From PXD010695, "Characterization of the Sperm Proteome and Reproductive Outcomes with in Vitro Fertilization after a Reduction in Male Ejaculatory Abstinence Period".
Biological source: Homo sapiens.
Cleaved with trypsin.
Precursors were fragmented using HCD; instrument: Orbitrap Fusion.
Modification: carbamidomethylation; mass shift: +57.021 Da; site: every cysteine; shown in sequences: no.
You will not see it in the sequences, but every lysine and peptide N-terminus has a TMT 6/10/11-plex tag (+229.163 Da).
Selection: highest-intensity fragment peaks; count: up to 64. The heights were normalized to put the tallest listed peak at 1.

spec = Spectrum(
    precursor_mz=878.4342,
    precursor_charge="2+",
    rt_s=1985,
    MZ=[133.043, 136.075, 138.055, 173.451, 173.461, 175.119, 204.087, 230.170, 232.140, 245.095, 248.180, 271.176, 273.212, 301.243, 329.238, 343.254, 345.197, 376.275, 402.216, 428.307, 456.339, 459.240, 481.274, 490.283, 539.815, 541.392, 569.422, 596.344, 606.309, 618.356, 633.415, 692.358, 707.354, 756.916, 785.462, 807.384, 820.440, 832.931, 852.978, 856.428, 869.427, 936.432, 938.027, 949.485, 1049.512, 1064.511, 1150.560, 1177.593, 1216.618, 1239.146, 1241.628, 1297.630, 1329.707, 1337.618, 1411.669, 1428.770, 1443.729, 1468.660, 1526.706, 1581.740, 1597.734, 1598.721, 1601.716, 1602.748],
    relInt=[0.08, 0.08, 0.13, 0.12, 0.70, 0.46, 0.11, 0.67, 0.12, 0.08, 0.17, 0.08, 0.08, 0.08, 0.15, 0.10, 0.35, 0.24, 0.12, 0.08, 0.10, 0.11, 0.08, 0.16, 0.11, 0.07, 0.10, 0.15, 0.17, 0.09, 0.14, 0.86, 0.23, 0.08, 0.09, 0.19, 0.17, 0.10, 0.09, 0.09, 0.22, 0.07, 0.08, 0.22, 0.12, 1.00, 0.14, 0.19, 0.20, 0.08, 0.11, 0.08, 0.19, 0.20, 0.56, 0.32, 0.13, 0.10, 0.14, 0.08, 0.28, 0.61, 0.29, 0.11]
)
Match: DGGFTLEDICMLR, high
Modified residues: only the fixed ones
Molecular formula: C72[13C]4H123N18[15N]O24S2
Precursor mass error: +0.2 ppm
Organism: Homo sapiens
Neutral mass: 1754.854 Da
Order taken from the database: none
Fragment matches: [(133.04, "imm(C(cam))"), (175.12, "y1"), (230.17, "intact tag"), (271.18, "y2-NH3"), (345.20, "b1"), (402.22, "b2"), (459.24, "b3"), (606.31, "b4"), (692.36, "y5"), (707.35, "b5"), (807.38, "y6"), (820.44, "b6"), (869.43, "precursor-H2O^2+"), (936.43, "y7"), (949.49, "b7"), (1049.51, "y8"), (1064.51, "b8"), (1150.56, "y9"), (1177.59, "b9"), (1297.63, "y10"), (1337.62, "b10"), (1411.67, "y12"), (1468.66, "b11"), (1581.74, "b12")]
Apparently also in the isolation window: VVISEQNVEELLR, 2+, precursor 879.01. Ions: b2 428.31, b3 541.39, y10 1216.62, y11 1329.71, y12 1428.77